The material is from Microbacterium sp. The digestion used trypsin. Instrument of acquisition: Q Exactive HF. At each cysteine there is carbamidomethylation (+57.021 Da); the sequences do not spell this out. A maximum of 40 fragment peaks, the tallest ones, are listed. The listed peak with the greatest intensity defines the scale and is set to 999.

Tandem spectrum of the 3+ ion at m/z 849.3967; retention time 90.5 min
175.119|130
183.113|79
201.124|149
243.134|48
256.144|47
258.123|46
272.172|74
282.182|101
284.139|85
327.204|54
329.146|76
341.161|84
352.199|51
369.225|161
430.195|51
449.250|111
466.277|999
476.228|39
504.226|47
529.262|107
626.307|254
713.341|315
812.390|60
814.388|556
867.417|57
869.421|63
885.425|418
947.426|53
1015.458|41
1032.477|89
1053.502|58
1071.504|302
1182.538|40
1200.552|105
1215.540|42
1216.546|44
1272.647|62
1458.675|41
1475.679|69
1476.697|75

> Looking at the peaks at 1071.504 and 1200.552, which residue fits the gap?
Measured gap 129.048 versus residue mass 129.043: a match to glutamate (E).

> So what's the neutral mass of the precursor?
It is 2545.168 Da, since (m/z − 1.00728) × 3 gives that value.

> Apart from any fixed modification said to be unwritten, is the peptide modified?
Nope.

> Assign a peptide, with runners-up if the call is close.
VTVNDPWGYGGSLEWATSCPPPR (prob. 99%)

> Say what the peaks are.
175.119 (y1), 183.113 (b2-H2O), 201.124 (b2), 243.134 (internal LE), 256.144 (internal PW-CO), 258.123 (internal WA), 272.172 (y2), 282.182 (b3-H2O), 284.139 (internal PW), 329.146 (internal VND), 341.161 (internal PWG), 352.199 (y3-NH3), 369.225 (y3), 430.195 (internal TVND), 449.250 (y4-NH3), 466.277 (y4), 504.226 (internal PWGY), 529.262 (b5), 713.341 (y6), 812.390 (b7), 814.388 (y7), 867.417 (y8-H2O), 869.421 (b8), 885.425 (y8), 1015.458 (b9-NH3), 1032.477 (b9), 1053.502 (y9-H2O), 1071.504 (y9), 1182.538 (y10-H2O), 1200.552 (y10), 1215.540 (b12-H2O), 1216.546 (b12-H2O M+1), 1475.679 (b14)